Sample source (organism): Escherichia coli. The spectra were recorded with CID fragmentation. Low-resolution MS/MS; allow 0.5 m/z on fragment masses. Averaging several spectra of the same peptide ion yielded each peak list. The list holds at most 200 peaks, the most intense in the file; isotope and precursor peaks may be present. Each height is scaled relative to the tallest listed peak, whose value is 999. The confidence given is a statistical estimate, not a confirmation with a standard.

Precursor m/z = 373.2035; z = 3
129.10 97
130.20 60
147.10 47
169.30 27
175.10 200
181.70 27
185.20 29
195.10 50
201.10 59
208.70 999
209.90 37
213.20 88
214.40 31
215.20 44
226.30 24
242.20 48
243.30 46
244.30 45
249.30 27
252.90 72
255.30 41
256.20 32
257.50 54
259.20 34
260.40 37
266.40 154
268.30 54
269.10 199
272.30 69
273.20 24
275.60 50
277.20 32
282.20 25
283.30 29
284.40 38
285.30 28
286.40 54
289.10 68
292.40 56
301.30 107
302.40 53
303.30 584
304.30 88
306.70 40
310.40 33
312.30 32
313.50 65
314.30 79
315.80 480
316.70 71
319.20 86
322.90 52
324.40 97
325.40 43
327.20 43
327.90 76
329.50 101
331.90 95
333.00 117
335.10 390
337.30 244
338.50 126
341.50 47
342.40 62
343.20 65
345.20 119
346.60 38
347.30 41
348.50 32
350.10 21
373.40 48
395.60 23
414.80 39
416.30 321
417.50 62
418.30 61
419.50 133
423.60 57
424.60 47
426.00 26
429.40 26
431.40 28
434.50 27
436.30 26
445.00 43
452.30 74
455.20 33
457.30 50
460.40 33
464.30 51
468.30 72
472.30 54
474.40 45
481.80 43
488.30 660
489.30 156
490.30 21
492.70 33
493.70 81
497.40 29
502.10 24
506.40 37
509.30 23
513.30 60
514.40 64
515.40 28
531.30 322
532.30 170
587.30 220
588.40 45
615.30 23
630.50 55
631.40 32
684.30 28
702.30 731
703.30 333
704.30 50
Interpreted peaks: y1 175.10, y3^2 208.70, y4^2 266.40, y2 303.30, y5^2 315.80, y8^3 335.10, y3 416.30, b4 488.30, b4+i 489.30, y4 531.30, b5 587.30, b5+i 588.40, b6 702.30, b6+i 703.30
Peptide: DRSEVDLKR 0.99
PTMs: none
Theoretical neutral mass: 1116.5887 Da
Species: Escherichia coli
Order taken from the database: R2-E4